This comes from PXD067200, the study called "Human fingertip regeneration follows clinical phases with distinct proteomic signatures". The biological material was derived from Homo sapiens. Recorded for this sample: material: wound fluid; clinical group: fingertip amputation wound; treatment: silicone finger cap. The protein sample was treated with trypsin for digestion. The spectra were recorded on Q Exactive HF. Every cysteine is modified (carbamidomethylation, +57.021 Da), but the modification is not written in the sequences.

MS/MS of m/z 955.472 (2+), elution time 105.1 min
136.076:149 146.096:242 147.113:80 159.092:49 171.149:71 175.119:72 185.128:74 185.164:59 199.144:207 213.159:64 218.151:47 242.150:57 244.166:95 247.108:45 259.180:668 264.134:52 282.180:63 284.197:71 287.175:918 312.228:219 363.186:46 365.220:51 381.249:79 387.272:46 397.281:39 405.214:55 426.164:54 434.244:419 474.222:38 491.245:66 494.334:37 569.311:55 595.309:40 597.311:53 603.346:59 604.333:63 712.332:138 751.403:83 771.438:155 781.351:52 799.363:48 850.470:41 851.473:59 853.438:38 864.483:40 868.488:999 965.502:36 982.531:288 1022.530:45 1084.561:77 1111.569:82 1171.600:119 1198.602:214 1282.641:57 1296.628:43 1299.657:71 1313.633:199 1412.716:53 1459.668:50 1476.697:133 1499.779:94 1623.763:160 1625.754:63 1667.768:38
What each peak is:
175.119 y(1)
387.272 y(3)
603.346 y(5)
771.438 y(7)
868.488 y(8)
982.531 y(9)
1111.569 y(10)
1198.602 y(11)
1313.633 y(12)
1476.697 y(13)
1623.763 y(14)
287.175 b(2)
434.244 b(3)
597.311 b(4)
712.332 b(5)
799.363 b(6)
850.470 y(8)-H2O
965.502 y(9)-NH3
1459.668 y(13)-NH3
781.351 b(6)-H2O
259.180 a(2)
569.311 a(4)
185.164 VL-CO internal
213.159 VL internal
426.164 FYD internal
136.076 Y immonium
First choice: (+26)-IFFYDSENPPASEVLR
Posterior probability: 0.90
Share of listed intensity explained: 65%; Cleavages seen: 11 of 15; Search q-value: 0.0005; Taxon: Homo sapiens; Precursor neutral mass: 1908.929 Da; Residues whose order the peaks leave open: I1-F2, P10-A11, S12-E13, V14-L15